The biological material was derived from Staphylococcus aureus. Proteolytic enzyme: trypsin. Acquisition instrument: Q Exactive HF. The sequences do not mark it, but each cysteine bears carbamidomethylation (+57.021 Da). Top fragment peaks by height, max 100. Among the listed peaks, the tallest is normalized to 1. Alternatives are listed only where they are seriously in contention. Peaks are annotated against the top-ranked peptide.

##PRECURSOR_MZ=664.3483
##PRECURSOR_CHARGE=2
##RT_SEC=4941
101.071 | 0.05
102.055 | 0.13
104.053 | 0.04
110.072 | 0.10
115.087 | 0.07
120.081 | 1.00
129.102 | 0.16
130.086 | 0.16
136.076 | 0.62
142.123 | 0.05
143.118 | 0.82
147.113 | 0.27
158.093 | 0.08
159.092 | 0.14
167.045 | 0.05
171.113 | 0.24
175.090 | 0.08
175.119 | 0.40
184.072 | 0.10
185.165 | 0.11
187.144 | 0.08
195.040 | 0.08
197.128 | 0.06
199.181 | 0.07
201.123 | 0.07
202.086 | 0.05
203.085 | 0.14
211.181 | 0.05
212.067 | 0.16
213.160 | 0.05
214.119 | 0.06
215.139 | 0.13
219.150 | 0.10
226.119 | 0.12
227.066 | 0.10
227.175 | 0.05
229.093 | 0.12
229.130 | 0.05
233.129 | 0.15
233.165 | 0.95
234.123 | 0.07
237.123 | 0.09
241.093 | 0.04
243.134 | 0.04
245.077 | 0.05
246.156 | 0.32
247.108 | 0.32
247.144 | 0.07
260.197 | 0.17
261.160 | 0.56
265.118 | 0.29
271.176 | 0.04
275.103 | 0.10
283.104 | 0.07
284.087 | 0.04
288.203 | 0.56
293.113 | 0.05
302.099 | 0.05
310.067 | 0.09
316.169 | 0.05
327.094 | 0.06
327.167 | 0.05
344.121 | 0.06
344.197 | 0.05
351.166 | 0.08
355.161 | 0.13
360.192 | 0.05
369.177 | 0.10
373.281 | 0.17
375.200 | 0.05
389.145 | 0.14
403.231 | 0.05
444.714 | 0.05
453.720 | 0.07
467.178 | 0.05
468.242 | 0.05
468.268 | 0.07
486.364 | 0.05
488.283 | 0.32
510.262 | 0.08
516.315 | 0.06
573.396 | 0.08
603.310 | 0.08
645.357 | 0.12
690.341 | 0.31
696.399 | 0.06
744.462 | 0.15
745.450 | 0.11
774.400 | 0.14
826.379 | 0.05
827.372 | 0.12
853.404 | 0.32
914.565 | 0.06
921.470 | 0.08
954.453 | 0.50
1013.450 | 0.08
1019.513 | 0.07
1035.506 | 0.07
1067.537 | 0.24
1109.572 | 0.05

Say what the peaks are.
175.119: y1 +R
246.156: y2 +A
375.200: y3 +E
488.283: y4 +I
603.310: y5 +D
690.341: y6 +S
853.404: y7 +Y
954.453: y8 +T
1067.537: y9 +I
261.160: b2 +LF
158.093: y1-NH3
229.130: y2-NH3
233.165: a2
467.178: internal TYSD
102.055: imm(E)
120.081: imm(F)
136.076: imm(Y)

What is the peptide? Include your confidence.
LFITYSDIEAR (confidence 99%)